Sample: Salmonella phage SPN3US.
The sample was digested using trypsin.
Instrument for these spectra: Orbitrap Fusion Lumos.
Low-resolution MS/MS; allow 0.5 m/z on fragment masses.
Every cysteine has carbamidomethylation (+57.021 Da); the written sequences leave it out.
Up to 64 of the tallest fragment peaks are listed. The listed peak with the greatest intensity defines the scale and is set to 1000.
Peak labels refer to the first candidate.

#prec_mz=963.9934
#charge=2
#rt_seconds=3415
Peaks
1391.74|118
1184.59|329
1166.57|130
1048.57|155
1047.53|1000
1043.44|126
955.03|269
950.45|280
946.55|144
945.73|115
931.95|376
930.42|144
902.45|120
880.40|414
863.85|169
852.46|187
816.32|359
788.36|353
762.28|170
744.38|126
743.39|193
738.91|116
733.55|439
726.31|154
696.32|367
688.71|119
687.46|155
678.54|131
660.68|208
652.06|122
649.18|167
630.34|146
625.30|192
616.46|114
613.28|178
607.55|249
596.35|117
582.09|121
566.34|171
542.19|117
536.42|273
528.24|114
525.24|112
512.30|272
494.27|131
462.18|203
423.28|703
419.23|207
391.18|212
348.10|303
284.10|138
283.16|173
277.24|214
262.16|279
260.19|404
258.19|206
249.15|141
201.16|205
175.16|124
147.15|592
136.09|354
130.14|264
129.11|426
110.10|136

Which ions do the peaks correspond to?
110.10	imm H
129.11	y1-H2O
136.09	imm Y
147.15	y1
201.16	b2
260.19	y2
348.10	b3
423.28	y3
462.18	b4
536.42	y4
542.19	b5-NH3
613.28	b6-NH3
625.30	b12++
630.34	b6
678.54	y6
696.32	b14++
726.31	b7-NH3
733.55	y14++
743.39	b7
852.46	a8
863.85	y16++
880.40	b8
950.45	y9
955.03	prec-H2O++
1047.53	y10
1048.57	y10 M+1
1184.59	y11
1391.74	b14

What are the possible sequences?
AEM(ox)NPALHPGQSAAIYLK [very high]